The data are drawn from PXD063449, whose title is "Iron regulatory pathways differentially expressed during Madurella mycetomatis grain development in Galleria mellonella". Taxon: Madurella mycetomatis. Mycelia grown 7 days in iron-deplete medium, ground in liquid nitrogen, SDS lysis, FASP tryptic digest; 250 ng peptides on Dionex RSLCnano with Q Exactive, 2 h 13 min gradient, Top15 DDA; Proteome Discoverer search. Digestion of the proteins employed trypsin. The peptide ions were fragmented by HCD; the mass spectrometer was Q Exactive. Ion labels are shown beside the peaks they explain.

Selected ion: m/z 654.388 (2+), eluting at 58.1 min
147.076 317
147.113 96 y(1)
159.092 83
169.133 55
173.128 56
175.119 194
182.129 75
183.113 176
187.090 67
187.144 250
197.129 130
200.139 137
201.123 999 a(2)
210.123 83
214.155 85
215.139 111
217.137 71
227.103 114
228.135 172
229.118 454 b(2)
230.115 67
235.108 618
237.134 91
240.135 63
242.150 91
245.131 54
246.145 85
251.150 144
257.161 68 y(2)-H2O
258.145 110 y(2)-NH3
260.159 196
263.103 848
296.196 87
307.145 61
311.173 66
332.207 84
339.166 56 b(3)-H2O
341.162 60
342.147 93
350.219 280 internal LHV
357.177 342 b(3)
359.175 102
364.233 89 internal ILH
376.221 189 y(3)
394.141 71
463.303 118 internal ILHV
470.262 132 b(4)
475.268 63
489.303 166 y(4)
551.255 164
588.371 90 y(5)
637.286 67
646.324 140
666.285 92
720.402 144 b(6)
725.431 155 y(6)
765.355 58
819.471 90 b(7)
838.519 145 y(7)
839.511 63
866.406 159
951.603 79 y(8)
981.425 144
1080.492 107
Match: DLQILHVITQK
Conf.: high
Could also be: none
Calculated mass: 1306.7609 Da
Matched intensity: 38%
Bonds covered: 8 of 10
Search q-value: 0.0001
From protein: Virulence protein SSD1 (MMYC01_205746, A0A175W0S7)
Position in protein: 899-909
Residues whose order the peaks leave open: D1-L2, T9-Q10
Likely co-fragmented peptide: DLVDTVDNFDR (2+), giving y(1) 175.119, y(4) 551.255, y(5) 666.285, y(6) 765.355, y(7) 866.406, y(8) 981.425, y(9) 1080.492